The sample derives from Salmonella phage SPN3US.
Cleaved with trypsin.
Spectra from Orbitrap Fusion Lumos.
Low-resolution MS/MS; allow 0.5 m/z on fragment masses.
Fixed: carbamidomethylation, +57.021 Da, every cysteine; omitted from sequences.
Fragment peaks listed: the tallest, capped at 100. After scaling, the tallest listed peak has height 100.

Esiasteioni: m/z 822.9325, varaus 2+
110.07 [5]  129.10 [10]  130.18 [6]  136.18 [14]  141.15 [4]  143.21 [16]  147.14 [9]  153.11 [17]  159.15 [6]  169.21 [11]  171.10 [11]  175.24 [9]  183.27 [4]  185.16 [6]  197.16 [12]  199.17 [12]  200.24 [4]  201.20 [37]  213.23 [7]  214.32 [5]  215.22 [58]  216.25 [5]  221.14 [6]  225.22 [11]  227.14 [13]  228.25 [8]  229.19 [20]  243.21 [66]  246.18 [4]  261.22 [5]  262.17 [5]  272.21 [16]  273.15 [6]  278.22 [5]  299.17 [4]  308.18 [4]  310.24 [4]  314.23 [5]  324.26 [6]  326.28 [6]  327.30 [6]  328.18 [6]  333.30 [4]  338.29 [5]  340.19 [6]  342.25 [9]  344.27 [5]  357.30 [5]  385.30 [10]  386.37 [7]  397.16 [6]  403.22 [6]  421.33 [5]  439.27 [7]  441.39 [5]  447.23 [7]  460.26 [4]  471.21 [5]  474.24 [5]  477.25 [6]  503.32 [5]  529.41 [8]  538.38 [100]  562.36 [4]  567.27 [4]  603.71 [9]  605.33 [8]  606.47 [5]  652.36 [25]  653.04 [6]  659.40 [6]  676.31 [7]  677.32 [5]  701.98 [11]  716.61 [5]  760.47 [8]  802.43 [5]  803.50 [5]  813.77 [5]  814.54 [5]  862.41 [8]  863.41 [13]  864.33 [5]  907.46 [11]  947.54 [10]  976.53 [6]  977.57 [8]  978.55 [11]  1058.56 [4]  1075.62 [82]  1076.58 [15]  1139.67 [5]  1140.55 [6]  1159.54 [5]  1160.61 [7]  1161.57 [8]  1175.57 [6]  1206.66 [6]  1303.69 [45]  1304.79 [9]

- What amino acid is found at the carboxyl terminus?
  Lysine (K).

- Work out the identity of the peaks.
  147.14: y(1) | 278.22: y(2) | 503.32: y(5) | 659.40: y(6) | 760.47: y(7) | 907.46: y(8) | 978.55: y(9) | 1075.62: y(10) | 538.38: y(10)^2+ | 1206.66: y(11) | 603.71: y(11)^2+ | 1303.69: y(12) | 652.36: y(12)^2+ | 701.98: y(13)^2+ | 243.21: b(2) | 342.25: b(3) | 439.27: b(4) | 129.10: y(1)-H2O | 261.22: y(2)-NH3 | 1058.56: y(10)-NH3 | 529.41: y(10)-H2O^2+ | 225.22: b(2)-H2O | 324.26: b(3)-H2O | 421.33: b(4)-H2O | 215.22: a(2) | 314.23: a(3) | 1076.58: y(10) isotope | 1304.79: y(12) isotope

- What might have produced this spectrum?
  EIVPMPAFTRPAGMK (confident)